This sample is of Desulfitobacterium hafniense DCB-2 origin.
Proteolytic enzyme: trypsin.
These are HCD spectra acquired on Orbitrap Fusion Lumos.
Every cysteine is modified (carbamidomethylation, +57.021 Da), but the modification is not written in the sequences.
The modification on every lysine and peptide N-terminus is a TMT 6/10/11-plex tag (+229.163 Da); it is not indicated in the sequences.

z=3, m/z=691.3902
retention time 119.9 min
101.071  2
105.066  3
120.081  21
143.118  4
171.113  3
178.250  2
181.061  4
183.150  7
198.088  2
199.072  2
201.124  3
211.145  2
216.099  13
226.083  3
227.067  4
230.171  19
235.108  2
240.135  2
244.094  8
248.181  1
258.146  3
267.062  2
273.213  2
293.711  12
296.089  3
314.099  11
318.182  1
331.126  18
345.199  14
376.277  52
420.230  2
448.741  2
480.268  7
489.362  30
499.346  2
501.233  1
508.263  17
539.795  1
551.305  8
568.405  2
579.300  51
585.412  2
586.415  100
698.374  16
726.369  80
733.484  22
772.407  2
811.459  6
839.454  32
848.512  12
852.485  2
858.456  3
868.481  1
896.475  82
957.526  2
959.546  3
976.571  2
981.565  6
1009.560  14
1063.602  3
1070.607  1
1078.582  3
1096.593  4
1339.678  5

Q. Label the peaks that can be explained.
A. immonium Q = 101.071, immonium F = 120.081, int LG-CO = 143.118, int LG = 171.113, int PL-CO = 183.150, int SQ-H2O = 198.088, int LS = 201.124, int PL = 211.145, int SQ = 216.099, intact tag = 230.171, int YA = 235.108, int GLS-H2O = 240.135, int QD = 244.094, int GLS = 258.146, y3++ = 293.711, int FLG = 318.182, int SQD = 331.126, b1 = 345.199, y1 = 376.277, a2 = 480.268, y2 = 489.362, b2 = 508.263, a3 = 551.305, y3-H2O = 568.405, b3 = 579.300, y3 = 586.415, a4 = 698.374, b4 = 726.369, y4 = 733.484, a5 = 811.459, b5 = 839.454, y5 = 848.512, a6 = 868.481, b6 = 896.475, y6-NH3 = 959.546, y6 = 976.571, a7 = 981.565, b7 = 1009.560, y7 = 1063.602, b8-H2O = 1078.582, b8 = 1096.593, b10 = 1339.678

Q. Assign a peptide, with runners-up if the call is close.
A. {"DYAFLGLSQDFPLK": "confident"}

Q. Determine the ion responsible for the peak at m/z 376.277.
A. At m/z 376.277 the ion is y1, which denotes the last residue (K), charge 1+.

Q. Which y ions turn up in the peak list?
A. y1, y2, y3, y4, y5, y6 and y7.